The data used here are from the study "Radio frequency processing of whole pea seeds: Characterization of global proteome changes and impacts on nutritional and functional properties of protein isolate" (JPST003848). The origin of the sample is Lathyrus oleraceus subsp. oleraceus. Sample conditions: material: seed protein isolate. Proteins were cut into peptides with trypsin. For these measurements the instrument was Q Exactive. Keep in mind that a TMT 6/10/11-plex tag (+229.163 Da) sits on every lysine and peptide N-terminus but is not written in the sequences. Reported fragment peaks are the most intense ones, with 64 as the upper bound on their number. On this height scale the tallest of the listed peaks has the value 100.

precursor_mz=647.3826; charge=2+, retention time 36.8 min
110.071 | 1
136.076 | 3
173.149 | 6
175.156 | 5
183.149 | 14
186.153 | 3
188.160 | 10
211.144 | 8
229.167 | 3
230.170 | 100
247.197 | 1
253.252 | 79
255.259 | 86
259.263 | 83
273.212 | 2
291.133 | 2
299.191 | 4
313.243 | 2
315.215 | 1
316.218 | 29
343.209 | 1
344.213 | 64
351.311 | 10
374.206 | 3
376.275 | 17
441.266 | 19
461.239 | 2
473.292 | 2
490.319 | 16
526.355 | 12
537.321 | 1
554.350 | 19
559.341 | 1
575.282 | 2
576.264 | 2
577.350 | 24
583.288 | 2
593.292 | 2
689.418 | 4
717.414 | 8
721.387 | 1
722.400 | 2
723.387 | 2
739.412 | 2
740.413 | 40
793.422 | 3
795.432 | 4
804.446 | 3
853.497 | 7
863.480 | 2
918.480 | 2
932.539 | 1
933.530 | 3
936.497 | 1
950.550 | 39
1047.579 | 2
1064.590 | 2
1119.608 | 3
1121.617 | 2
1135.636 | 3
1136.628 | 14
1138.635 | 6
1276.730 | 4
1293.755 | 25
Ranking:
  NPIYSNK, probability 99%
Formula: C53[13C]8H98N12[15N]2O16
Calculated mass: 1292.7494 Da
Precursor mass error: +0.9 ppm
Bonds covered: 6 of 6
Stretches of unproven order: none
Identified fragments:
- 136.076: imm Y
- 230.170: tag ion
- 316.218: a1+
- 344.213: b1+
- 374.206: int(PIY)
- 376.275: y1+
- 441.266: b2+
- 461.239: int(PIYS)
- 473.292: y2-NH3+
- 490.319: y2+
- 526.355: a3+
- 537.321: b3-NH3+
- 554.350: b3+
- 559.341: y3-H2O+
- 575.282: int(PIYSN)
- 577.350: y3+
- 689.418: a4+
- 717.414: b4+
- 722.400: y4-H2O+
- 723.387: y4-NH3+
- 740.413: y4+
- 804.446: b5+
- 853.497: y5+
- 918.480: b6+
- 932.539: y6-H2O+
- 933.530: y6-NH3+
- 950.550: y6+
- 1293.755: p+